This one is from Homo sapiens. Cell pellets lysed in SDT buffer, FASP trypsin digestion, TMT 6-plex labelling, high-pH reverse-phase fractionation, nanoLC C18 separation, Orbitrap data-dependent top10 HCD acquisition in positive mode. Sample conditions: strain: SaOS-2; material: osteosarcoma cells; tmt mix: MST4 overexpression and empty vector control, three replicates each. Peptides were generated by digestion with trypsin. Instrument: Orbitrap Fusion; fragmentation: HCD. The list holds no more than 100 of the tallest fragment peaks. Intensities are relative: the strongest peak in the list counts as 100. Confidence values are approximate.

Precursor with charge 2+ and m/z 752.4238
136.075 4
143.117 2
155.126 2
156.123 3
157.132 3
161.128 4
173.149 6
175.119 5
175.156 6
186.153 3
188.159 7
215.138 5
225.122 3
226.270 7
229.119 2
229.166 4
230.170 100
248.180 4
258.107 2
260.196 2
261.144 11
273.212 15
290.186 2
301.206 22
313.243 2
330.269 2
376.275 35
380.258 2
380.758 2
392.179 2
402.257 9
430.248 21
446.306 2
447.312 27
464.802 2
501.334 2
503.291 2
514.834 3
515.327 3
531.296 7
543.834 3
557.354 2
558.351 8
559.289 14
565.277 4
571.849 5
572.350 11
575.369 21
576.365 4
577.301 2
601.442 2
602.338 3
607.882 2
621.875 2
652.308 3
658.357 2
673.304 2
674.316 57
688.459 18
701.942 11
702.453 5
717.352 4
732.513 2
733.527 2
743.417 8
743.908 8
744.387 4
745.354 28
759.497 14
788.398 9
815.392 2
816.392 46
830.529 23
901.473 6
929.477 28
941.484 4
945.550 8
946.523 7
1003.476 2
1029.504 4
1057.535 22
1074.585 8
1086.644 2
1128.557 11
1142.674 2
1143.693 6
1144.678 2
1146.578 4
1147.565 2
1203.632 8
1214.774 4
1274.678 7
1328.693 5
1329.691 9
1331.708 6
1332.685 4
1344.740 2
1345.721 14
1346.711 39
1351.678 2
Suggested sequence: (+229.16)-AEEDAALQAK(+229.16), 99%
PTMs: a TMT 6/10/11-plex tag on the N-terminus and a TMT 6/10/11-plex tag on K10; Theoretical neutral mass: 1502.8346 Da; Mass error: -1.0 ppm; Matched intensity: 63%; Backbone bonds with an ion: 9 of 9; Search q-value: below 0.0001; Protein's organism: Homo sapiens; Measured neutral mass: 1502.833 Da; Stretches of unproven order: none
Fragment ions: 230.170 whole tag; 258.107 internal-DAA; 273.212 a1; 301.206 b1; 376.275 y1; 402.257 a2; 430.248 b2; 447.312 y2; 531.296 a3; 559.289 b3; 575.369 y3; 674.316 b4; 688.459 y4; 743.417 parent-H2O^2; 743.908 parent-NH3^2; 745.354 b5; 759.497 y5; 788.398 a6; 816.392 b6; 830.529 y6; 929.477 b7; 945.550 y7; 1057.535 b8; 1074.585 y8; 1128.557 b9; 1203.632 y9